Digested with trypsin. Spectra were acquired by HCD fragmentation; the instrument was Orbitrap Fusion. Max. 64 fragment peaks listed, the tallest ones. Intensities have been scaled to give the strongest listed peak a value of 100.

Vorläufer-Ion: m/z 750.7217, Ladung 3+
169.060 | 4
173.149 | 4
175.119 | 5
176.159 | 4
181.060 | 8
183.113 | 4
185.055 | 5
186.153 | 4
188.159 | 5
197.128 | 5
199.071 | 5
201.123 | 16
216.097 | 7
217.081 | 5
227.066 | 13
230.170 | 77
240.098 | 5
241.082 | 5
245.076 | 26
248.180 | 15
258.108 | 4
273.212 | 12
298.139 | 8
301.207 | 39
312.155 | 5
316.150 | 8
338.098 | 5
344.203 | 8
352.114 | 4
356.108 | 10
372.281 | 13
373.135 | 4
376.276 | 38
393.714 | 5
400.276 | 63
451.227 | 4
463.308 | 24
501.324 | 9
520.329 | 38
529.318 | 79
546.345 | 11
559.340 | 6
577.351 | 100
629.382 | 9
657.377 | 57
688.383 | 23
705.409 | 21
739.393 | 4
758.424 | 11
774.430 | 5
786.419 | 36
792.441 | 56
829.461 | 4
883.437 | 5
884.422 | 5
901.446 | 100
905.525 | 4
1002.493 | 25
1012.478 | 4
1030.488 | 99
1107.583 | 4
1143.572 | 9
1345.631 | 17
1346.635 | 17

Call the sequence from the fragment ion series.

The neutral mass of the precursor (m/z 750.7217, 3+) is 2249.143 Da.

The y series is read from the C-terminus and starts from water plus a proton (19.018):
y1 376.276: +357.258 = K(+229.16)
y2 463.308: +87.032 = S
y3 520.329: +57.021 = G
y4 577.351: +57.022 = G
y5 705.409: +128.058 = Q
y6 792.441: +87.032 = S
y7 905.525: +113.084 = L/I
y9 1107.583: +202.058 = a gap (could be A + M, or D + S, in either order)
Interval from the last y ion to the full peptide (MH+): 1142.57 = a stretch of undetermined residues

b series, reading in from the N-terminus, initial value a proton (1.007):
b1 301.207: +300.200 = A with the terminal +229.16
b2 400.276: +99.069 = V
b3 529.318: +129.042 = E
b4 657.377: +128.059 = Q
b5 786.419: +129.042 = E
b6 901.446: +115.027 = D
b7 1030.488: +129.042 = E
b8 1143.572: +113.084 = L/I
b10 1345.631: +202.059 = a gap (could be A + M, or D + S, in either order)

So far the sequence reads (tmt)-AVEQEDEL[gap 202.059]LSQGGSK(tmt), with masses in place of the unread parts. Mass does not tell L from I, so L stands for either.

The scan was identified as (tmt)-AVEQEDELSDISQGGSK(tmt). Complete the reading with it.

202.059: SD, 202.059 by calculation
Total: 2249.143 Da calculated, 2249.143 Da from the precursor.

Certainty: confident
What each peak is:
internal LS-H2O	183.11
internal LS	201.12
internal SQ	216.10
internal ED-CO	217.08
internal ED-H2O	227.07
cleaved tag	230.17
internal EQ-H2O	240.10
internal ED	245.08
internal EQ	258.11
a(1)	273.21
internal LSD-H2O	298.14
b(1)	301.21
internal LSD	316.15
y(5)-H2O++	344.20
a(2)	372.28
internal QED	373.14
y(1)	376.28
b(2)	400.28
y(2)	463.31
a(3)	501.32
y(3)	520.33
b(3)	529.32
y(4)-H2O	559.34
y(4)	577.35
a(4)	629.38
b(4)	657.38
y(5)-NH3	688.38
y(5)	705.41
a(5)	758.42
y(6)-H2O	774.43
b(5)	786.42
y(6)	792.44
b(6)-H2O	883.44
b(6)-NH3	884.42
b(6)	901.45
y(7)	905.53
a(7)	1002.49
b(7)-H2O	1012.48
b(7)	1030.49
y(9)	1107.58
b(8)	1143.57
b(10)	1345.63
b(10) iso1	1346.64